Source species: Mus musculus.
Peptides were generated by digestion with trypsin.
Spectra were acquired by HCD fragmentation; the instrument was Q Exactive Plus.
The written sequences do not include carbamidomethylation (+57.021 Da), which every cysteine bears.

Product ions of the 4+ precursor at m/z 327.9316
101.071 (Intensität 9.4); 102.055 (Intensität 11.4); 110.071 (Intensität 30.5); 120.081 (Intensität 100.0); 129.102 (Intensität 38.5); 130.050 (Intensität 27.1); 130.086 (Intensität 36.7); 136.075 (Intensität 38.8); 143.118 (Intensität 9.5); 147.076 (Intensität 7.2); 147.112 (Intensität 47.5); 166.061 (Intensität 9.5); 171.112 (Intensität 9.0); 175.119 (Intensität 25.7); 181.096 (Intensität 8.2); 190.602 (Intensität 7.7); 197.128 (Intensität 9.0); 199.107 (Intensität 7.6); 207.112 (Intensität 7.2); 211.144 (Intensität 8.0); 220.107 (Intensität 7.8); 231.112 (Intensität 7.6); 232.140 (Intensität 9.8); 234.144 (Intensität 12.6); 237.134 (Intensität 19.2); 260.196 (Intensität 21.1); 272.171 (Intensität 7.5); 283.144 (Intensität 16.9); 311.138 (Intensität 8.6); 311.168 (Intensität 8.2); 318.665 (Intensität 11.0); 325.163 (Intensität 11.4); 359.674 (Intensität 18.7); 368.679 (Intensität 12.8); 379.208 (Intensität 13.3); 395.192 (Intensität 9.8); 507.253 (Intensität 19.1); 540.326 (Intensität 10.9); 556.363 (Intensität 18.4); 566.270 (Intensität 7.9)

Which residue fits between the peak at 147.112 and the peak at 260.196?
The separation is 113.084, consistent with leucine or isoleucine (L/I) at residue mass 113.084.

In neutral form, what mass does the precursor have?
A neutral mass of 1307.697 Da follows from (m/z − 1.00728) × 4.

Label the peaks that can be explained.
y1 +K = 147.112; y2 +I = 260.196; b2 +VH = 237.134; b5^2 +FQH = 325.163; b6^2 +S = 368.679; y1-H2O = 129.102; y1-NH3 = 130.086; b6-H2O^2 = 359.674; b7-H2O^2 = 395.192; immonium Q = 101.071; immonium E = 102.055; immonium H = 110.071; immonium F = 120.081

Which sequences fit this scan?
{"VHFQHSAELIK": 0.99}